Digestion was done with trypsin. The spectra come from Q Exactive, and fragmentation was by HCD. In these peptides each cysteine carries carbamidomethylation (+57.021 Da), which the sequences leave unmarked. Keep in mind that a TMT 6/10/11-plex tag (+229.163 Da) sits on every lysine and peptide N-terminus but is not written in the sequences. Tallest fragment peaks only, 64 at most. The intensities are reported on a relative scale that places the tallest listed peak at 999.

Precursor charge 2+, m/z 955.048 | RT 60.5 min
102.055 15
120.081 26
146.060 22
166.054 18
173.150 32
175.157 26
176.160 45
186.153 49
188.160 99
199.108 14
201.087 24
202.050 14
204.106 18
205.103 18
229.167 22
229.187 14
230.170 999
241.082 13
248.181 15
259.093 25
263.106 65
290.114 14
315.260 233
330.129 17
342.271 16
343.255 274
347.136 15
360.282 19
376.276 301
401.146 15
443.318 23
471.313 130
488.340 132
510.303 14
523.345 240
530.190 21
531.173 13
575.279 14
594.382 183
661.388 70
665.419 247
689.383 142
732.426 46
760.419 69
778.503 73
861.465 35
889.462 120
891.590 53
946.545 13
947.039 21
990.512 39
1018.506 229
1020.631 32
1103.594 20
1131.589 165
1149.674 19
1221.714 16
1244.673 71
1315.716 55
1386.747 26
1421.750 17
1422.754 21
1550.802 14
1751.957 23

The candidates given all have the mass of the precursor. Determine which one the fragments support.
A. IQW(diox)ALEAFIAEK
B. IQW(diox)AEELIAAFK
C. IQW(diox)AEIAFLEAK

Choice B (IQW(diox)AEELIAAFK).

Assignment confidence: 0.90
Ion assignments: {"230.17": "whole tag", "376.28": "y1+", "343.26": "b1+", "665.42": "y4+", "523.35": "y2+", "315.26": "a1+", "1018.51": "b6+", "594.38": "y3+", "1131.59": "b7+", "689.38": "b3+", "471.31": "b2+", "889.46": "b5+", "778.50": "y5+", "1244.67": "b8+", "661.39": "a3+", "760.42": "b4+", "1315.72": "b9+", "891.59": "y6+", "732.43": "a4+", "990.51": "a6+", "861.47": "a5+", "1020.63": "y7+", "120.08": "Imm-F", "1386.75": "b10+", "259.09": "internal-EE", "201.09": "internal-AE", "443.32": "a2+", "1422.75": "y10-NH3+ 13C", "1103.59": "a7+", "1149.67": "y8+", "1421.75": "y10-NH3+", "330.13": "internal-AEE", "102.06": "Imm-E", "347.14": "internal-QW(diox)", "290.11": "internal-W(diox)A", "241.08": "internal-EE-H2O"}